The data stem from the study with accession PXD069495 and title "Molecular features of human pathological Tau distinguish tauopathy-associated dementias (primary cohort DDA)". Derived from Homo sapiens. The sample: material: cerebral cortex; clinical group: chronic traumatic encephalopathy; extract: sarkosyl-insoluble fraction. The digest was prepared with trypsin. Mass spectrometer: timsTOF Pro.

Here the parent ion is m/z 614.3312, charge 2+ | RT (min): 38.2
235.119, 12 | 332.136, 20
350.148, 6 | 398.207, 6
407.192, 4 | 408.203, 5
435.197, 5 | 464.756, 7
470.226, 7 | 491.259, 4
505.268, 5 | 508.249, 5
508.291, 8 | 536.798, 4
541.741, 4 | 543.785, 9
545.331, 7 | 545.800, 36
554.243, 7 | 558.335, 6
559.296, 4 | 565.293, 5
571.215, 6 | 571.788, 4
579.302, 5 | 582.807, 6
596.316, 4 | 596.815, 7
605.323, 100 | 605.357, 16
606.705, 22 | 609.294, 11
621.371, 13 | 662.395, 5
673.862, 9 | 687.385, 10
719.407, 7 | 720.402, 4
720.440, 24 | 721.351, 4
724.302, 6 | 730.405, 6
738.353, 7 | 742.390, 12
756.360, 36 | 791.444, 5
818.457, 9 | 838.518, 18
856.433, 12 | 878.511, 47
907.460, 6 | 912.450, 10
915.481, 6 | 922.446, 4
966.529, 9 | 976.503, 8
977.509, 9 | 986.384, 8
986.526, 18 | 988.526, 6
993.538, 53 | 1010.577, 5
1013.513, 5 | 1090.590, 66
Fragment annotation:
235.119 → b2
332.136 → b3-H2O
350.148 → b3
470.226 → internal PDGTV
491.259 → y4-NH3
508.291 → y4
536.798 → y10-H2O^2+
545.800 → y10^2+
605.323 → precursor-H2O^2+
621.371 → y5
720.440 → y6
878.511 → y8
922.446 → b9-H2O
976.503 → y9-NH3
977.509 → y9-NH3 isotope
993.538 → y9
1090.590 → y10
ID: HPDGTVLYGLR, probability 0.99
Modified residues: none
Chemical formula: C55H86N16O16
Theoretical neutral mass: 1226.6408 Da
Matched intensity: 52%
Backbone bonds with an ion: 6 of 10